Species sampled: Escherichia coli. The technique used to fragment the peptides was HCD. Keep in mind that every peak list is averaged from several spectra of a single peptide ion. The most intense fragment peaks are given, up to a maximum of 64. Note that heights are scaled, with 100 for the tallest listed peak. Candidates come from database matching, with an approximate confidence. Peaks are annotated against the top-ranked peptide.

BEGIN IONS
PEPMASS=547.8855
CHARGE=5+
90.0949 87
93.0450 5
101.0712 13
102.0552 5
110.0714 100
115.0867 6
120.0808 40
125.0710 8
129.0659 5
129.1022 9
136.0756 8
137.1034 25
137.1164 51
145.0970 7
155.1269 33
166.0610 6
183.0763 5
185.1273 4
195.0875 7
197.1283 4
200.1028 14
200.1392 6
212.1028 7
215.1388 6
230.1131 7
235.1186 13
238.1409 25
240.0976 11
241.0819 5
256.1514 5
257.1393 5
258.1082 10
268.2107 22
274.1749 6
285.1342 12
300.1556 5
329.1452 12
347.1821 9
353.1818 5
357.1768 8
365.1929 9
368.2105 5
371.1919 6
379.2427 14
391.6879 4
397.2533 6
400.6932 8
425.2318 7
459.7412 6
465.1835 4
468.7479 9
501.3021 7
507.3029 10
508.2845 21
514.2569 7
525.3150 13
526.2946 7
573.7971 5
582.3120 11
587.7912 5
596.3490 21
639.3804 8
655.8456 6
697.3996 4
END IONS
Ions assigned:
155.1269 y1
268.2107 y2
397.2533 y3
525.3150 y4
596.3490 y5
697.3996 y6
274.1749 b2
501.3021 b4
368.2105 b6 2+
425.2318 b7 2+
468.7479 b8 2+
582.3120 b10 2+
655.8456 b11 2+
137.1164 y1-H2O
379.2427 y3-H2O
507.3029 y4-H2O
508.2845 y4-NH3
371.1919 b3-NH3
459.7412 b8-H2O 2+
573.7971 b10-NH3 2+
195.0875 int HG
200.1028 int AQ
230.1131 int QE-CO
235.1186 int PH
240.0976 int QE-H2O
257.1393 int FH-CO
258.1082 int QE
285.1342 int FH
329.1452 int AQE
365.1929 int HNL
101.0712 Q immonium
102.0552 E immonium
110.0714 H immonium
120.0808 F immonium
Putative peptide: K[Label:13C(6)15N(2)]HNLPHNSLNFVFHGGSGSTAQEIK[Label:13C(6)15N(2)], 99%
Formula: C108[13C]12H183N33[15N]4O36 | Calculated monoisotopic mass: 2734.3910 Da | Intensity explained: 63% | Species: Escherichia coli | Residues the ladder does not order: K1-H2, N3-L4, P5-H6, L9-N10, V12-S19